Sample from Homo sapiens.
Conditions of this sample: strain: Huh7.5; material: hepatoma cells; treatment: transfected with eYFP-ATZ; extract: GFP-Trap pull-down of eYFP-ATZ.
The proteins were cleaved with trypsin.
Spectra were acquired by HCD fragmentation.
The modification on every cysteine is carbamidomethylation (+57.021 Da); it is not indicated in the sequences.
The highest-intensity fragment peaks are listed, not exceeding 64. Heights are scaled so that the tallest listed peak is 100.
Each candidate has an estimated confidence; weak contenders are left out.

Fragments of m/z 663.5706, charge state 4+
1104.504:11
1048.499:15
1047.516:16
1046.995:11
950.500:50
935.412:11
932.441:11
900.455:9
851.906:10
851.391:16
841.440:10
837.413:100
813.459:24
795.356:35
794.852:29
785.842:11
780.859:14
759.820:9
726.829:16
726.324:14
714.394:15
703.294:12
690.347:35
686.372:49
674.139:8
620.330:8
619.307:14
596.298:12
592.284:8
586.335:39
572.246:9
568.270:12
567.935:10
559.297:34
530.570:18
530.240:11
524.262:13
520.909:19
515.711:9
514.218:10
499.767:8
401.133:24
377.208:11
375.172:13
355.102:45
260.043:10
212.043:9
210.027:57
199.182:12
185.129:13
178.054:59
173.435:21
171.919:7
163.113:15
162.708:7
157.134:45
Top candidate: not identified
Measured neutral mass: 2650.253 Da